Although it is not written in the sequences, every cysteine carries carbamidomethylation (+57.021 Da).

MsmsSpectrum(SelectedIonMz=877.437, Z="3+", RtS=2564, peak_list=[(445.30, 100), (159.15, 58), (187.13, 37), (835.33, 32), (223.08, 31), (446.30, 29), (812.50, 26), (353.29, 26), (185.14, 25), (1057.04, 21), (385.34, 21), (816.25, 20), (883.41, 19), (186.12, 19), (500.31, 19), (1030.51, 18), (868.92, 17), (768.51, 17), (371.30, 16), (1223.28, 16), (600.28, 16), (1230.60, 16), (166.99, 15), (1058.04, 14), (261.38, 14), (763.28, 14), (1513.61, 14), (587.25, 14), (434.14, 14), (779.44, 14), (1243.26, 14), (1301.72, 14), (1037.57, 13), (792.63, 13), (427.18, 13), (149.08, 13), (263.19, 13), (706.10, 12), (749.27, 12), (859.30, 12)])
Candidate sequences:
1) SVTTEPSSLKSPDASIFDSHVPSNK (prob. 90%)
Mods: none
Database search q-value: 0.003
Protein: Zinc finger CCCH domain-containing protein 14 (Zc3h14, Q8BJ05)
Location: 75-99
Protein's organism: Mus musculus
Peak labels:
445.30,y4
223.08,y4^2
768.51,y7
883.41,y8
1230.60,y11
1301.72,y12
1513.61,y14
1057.04,y20^2
187.13,b2
427.18,y4-H2O
371.30,b4-H2O
500.31,b5-H2O
159.15,a2
1030.51,y9 or b10
446.30,y4 isotope

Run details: The sample is from Mus musculus. Recorded for this sample: strain: embryonic stem cells; material: nuclear extract; genotype: FLAG-BMAL1 expressing; treatment: anti-FLAG immunoprecipitation; extract: anti-FLAG pull-down, on-bead tryptic digest. The proteins were cleaved with trypsin. These are HCD spectra acquired on LTQ Orbitrap. Low-resolution MS/MS; allow 0.5 m/z on fragment masses.